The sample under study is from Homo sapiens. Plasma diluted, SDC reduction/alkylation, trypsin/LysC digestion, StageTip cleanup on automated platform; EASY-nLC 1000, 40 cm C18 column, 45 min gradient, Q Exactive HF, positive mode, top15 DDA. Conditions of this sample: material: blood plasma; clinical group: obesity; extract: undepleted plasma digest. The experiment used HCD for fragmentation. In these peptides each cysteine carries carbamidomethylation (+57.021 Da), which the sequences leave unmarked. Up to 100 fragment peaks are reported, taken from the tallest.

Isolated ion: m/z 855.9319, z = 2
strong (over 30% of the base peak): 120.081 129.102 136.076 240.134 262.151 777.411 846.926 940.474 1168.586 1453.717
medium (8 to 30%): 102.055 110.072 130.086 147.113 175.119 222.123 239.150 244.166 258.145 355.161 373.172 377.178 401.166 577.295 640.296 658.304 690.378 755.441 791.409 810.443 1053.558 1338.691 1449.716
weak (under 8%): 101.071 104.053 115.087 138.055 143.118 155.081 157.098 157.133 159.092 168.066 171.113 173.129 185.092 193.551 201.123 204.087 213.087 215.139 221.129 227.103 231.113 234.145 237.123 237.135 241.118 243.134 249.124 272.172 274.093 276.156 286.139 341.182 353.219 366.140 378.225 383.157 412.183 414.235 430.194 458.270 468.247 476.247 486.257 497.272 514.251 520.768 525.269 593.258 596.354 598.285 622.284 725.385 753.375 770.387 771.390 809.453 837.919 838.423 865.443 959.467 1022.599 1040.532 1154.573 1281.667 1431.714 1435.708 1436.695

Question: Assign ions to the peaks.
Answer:
- a1, 102.06
- imm. Y, 136.08
- internal GI-CO, 143.12
- internal GI, 171.11
- internal SL-CO, 173.13
- y1, 175.12
- internal SL, 201.12
- internal LT, 215.14
- b2-H2O, 240.13
- b2-NH3, 241.12
- b2, 258.15
- y2, 262.15
- internal N[Deamidated]GI, 286.14
- b3-H2O, 355.16
- b3, 373.17
- y3, 377.18
- internal N[Deamidated]GID, 401.17
- b4-H2O, 412.18
- internal KN[Deamidated]GI, 414.24
- b4, 430.19
- y4, 476.25
- b5-H2O, 525.27
- y5, 577.30
- b6-H2O, 640.30
- b6, 658.30
- y6, 690.38
- b7-H2O, 753.38
- b7, 771.39
- y7, 777.41
- y14++, 791.41
- prec-H2O++, 846.93
- y8, 940.47
- y9, 1053.56
- y10, 1168.59
- y11, 1281.67
- y12, 1338.69
- y13-H2O, 1435.71
- y13-NH3, 1436.70
- b13, 1449.72
- y13, 1453.72

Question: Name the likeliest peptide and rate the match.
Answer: EKN[Deamidated]GIDIYSLTVDSR
Confidence: 99%
Lower-ranked matches: nothing close

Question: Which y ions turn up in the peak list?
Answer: y1, y2, y3, y4, y5, y6, y7, y8, y9, y10, y11, y12, y13 and y14.

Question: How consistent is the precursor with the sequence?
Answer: Expected m/z 855.9309; deviation +1.2 ppm.

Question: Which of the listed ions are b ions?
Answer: b2, b3, b4, b6, b7 and b13.

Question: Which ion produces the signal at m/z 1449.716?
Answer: That peak, m/z 1449.716, is b13: the first 13 residues (EKNGIDIYSLTVD), charge 1+.